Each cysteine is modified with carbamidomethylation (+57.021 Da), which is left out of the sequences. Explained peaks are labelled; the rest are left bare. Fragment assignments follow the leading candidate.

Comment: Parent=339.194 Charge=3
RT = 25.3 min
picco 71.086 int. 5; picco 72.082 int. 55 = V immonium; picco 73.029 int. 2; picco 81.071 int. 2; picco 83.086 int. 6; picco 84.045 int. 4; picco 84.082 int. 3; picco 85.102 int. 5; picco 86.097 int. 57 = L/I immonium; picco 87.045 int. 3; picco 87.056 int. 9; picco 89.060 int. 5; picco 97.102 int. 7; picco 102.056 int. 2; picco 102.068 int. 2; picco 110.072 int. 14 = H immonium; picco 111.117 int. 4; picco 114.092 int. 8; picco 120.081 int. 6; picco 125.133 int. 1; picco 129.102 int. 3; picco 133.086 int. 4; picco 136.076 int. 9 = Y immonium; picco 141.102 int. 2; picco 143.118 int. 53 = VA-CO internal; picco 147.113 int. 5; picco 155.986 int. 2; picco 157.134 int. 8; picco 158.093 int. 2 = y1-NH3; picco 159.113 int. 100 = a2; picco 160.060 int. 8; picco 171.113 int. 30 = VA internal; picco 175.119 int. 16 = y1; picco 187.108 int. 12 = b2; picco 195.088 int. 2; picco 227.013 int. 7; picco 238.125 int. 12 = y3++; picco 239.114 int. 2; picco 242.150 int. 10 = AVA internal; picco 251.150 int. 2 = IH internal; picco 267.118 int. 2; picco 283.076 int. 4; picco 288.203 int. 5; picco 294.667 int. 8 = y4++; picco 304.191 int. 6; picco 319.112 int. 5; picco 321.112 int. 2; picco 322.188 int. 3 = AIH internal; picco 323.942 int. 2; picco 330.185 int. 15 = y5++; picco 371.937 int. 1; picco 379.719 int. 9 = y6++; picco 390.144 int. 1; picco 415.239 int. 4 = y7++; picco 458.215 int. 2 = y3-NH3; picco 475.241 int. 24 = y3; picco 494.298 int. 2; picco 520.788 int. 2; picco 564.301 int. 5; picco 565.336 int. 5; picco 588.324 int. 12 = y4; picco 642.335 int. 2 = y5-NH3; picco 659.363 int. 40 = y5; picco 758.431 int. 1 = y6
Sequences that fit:
- SVAVAIHYR | almost certain, 99%
Modifications: none
Calculated monoisotopic mass: 1014.5611 Da
Bond coverage: 6 of 8
Protein: Trehalose 6-phosphate phosphatase (otsB, Q0KEJ3)
Location: 121-129
Protein's organism: Cupriavidus necator
Neutral mass: 1014.560 Da

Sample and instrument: The sample was sourced from Cupriavidus necator H16. Sample conditions: strain: H16 (DSM 428); genome: GCA_000009285.2; material: whole cells; setting: chemostat steady state; medium: minimal medium, ammonium limitation (fructose carbon source); dilution rate: 0.25 per hour. Digestion enzyme: trypsin. Instrument: Q Exactive HF, HCD.